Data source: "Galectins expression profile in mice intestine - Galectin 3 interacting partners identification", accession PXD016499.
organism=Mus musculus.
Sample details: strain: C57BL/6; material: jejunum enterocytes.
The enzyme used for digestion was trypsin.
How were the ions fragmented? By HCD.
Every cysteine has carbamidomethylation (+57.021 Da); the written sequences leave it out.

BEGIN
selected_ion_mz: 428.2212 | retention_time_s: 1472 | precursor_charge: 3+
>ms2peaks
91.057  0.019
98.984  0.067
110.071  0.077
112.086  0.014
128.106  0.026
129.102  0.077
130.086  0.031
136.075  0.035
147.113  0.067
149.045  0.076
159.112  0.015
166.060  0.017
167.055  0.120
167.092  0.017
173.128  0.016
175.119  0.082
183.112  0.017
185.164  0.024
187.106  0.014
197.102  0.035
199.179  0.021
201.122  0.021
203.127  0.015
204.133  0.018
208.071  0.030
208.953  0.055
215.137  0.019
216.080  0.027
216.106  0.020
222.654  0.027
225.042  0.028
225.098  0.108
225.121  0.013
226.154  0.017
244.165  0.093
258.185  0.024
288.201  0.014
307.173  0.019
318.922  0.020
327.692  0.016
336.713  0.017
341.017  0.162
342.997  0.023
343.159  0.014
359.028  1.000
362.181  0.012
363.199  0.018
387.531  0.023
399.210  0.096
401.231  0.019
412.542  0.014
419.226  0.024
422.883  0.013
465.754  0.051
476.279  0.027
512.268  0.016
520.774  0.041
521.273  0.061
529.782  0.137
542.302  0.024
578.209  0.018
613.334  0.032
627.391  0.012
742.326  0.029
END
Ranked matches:
- SHQEELDRLR [0.99]
Theoretical neutral mass: 1281.6426 Da
Precursor mass error: -0.6 ppm
Matched intensity: 24%
Bond coverage: 8 of 9
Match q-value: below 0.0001
Protein's organism: Mus musculus
Measured neutral mass: 1281.642 Da
Fragment annotation: 175.12: y1, 288.20: y2, 222.65: y3(2+), 336.71: y5(2+), 401.23: y6(2+), 465.75: y7(2+), 529.78: y8(2+), 399.21: y9(3+), 225.10: b2, 542.30: y4-NH3, 520.77: y8-H2O(2+), 521.27: y8-NH3(2+), 197.10: a2, 110.07: imm H, 112.09: imm R-NH3